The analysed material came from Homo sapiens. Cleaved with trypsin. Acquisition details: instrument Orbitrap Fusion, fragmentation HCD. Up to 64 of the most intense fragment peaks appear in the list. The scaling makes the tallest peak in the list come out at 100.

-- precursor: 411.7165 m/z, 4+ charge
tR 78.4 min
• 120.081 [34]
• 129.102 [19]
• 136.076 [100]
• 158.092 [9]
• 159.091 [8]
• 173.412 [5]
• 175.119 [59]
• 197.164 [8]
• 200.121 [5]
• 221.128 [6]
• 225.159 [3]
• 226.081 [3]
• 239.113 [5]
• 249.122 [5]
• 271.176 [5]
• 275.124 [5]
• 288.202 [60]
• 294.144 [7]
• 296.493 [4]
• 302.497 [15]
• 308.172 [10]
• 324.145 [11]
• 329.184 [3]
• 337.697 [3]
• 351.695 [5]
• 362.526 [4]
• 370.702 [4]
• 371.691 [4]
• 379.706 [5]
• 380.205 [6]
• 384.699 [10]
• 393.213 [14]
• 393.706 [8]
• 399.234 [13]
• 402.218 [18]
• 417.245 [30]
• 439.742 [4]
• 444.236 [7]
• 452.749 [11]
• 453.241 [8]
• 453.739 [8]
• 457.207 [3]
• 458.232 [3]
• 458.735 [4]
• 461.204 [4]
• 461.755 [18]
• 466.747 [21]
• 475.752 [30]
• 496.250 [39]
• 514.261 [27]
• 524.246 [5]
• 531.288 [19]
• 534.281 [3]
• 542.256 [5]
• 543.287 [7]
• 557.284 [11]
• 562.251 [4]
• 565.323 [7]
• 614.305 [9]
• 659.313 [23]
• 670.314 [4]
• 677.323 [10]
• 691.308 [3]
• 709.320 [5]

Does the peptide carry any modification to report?
The answer is no.

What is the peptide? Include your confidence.
KIWHHTFYNELR
How sure: 99%
Other contenders: none

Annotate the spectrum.
120.08 (imm F), 136.08 (imm Y), 158.09 (y1-NH3), 159.09 (imm W), 175.12 (y1), 200.12 (y3-H2O++), 221.13 (internal TF-CO), 225.16 (b2-NH3), 239.11 (internal HT), 249.12 (internal TF), 271.18 (y2-NH3), 275.12 (internal HH), 288.20 (y2), 324.15 (internal WH), 351.70 (b5++), 393.21 (b6-H2O++), 393.71 (b6-NH3++), 399.23 (y3-H2O), 402.22 (b6++), 417.25 (y3), 461.20 (internal WHH), 466.75 (b7-H2O++), 475.75 (b7++), 514.26 (y4-NH3), 531.29 (y4), 557.28 (b8++), 562.25 (internal WHHT), 565.32 (b4), 614.31 (b9++), 670.31 (b10-NH3++), 677.32 (y5-NH3)

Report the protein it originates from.
Actin, cytoplasmic 2 (ACTG1, P63261), residues 84 to 95 (shared; other genes: 8).

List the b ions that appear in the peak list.
b4, b5, b6, b7, b8 and b9.